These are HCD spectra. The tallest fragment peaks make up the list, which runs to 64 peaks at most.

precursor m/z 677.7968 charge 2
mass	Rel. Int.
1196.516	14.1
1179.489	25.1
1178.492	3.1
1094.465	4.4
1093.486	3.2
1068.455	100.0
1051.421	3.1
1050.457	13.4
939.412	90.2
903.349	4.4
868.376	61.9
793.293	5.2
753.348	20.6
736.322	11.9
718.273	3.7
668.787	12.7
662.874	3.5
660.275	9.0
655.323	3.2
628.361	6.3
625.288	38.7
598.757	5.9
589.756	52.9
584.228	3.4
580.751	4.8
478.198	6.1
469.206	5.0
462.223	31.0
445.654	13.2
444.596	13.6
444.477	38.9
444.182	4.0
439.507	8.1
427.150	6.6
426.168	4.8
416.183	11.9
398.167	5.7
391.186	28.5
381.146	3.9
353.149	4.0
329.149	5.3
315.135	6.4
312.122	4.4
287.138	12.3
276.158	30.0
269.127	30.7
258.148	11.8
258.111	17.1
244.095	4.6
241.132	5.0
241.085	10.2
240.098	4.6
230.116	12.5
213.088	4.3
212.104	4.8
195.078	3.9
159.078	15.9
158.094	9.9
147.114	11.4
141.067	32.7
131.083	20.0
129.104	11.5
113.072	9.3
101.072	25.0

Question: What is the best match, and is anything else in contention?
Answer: GTQEADQYADEK (99%)

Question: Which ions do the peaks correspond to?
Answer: 101.07 imm Q, 129.10 y1-H2O, 131.08 a2, 141.07 b2-H2O, 147.11 y1, 159.08 b2, 212.10 int. TQ-H2O, 230.12 int. TQ, 240.10 int. QE-H2O, 244.10 int. DQ, 258.11 int. QE, 258.15 y2-H2O, 269.13 b3-H2O, 276.16 y2, 287.14 b3, 315.14 int. ADQ, 329.15 int. QEA, 391.19 y3, 398.17 b4-H2O, 416.18 b4, 462.22 y4, 469.21 b5-H2O, 478.20 int. ADQY, 589.76 y10-H2O++, 598.76 y10++, 625.29 y5, 668.79 p-H2O++, 736.32 y6-NH3, 753.35 y6, 868.38 y7, 939.41 y8, 1068.46 y9, 1179.49 y10-NH3, 1196.52 y10

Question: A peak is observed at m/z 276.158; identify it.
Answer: The peak at m/z 276.158 belongs to y2, i.e. the last 2 residues (EK), charge 1+.

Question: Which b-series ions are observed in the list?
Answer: b2, b3 and b4.

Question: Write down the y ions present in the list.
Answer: y1, y2, y3, y4, y5, y6, y7, y8, y9 and y10.

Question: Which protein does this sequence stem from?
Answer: A-kinase anchor protein 12 (AKAP12, Q02952), residues 1263 to 1274.